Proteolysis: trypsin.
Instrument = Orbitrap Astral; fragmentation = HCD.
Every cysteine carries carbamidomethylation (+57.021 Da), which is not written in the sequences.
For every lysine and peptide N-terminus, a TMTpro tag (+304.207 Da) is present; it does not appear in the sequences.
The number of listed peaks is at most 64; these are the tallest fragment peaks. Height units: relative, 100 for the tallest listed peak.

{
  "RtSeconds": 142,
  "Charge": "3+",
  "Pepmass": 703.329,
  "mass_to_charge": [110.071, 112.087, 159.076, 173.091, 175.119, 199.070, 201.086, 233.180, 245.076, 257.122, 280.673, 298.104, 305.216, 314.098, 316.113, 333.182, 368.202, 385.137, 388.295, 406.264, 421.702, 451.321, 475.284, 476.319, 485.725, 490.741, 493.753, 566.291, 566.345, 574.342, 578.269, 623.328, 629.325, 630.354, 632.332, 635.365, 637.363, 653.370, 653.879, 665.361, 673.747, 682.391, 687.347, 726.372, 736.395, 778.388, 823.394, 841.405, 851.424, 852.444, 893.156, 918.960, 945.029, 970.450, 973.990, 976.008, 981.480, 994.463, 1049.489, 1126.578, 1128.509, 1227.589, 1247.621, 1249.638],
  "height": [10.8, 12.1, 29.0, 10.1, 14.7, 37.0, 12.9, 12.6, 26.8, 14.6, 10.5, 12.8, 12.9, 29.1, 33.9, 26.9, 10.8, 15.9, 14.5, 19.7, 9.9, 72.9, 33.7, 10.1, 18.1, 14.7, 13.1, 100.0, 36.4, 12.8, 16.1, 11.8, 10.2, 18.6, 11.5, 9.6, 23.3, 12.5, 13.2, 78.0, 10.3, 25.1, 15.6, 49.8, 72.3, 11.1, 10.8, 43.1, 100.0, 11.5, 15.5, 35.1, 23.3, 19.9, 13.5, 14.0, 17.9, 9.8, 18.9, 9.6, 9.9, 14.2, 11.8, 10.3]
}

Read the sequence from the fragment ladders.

For the precursor at m/z 703.329 in charge state 3+, the neutral mass is 2106.965 Da.

With water plus a proton (19.018) as the starting point, the y ladder from the C-terminus reads:
y1 451.321: +432.303 = K(+304.21)
y2 566.345: +115.024 = D
y3 726.372: +160.027 = C(+57.02)
y4 841.405: +115.033 = possibly D
y5 970.450: +129.045 = E
y7 1128.509: +158.059 = a mass that would fit A + S, or G + T
Delta mass, final y ion to intact peptide (MH+): 979.46 = a gap, left open

The b ladder begins at 1.007 (a proton) and is read from the N-terminus:
b1 406.264: +405.257 = T with the terminal +304.21
b2 566.291: +160.027 = C(+57.02)
b3 665.361: +99.070 = V
b4 736.395: +71.034 = A
b5 851.424: +115.029 = D

Given the precursor mass, the b ion at 851.424 and the y ion at 1128.509 break bonds that are 129.05 apart: E

Reading, N- to C-terminus: TCVADE[158.059 Da]E[115.033 Da]CDK (unresolved stretches are given as masses).

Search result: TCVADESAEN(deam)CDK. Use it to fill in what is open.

158.059 = SA (calculated 158.069)
115.033 = N(deam) (calculated 115.027)
Whole peptide: calculated 2106.969 Da, measured 2106.965.

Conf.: confident, 99%
Ions assigned:
159.076: internal SA
173.091: internal AE-CO
201.086: internal AE
245.076: internal DE
298.104: internal ADE-H2O
305.216: whole tag
316.113: internal ADE
406.264: b1
451.321: y1
485.725: y5++
566.291: b2
566.345: y2
637.363: a3
665.361: b3
726.372: y3
736.395: b4
823.394: y4-H2O
841.405: y4
851.424: b5
970.450: y5
1049.489: b7-H2O
1128.509: y7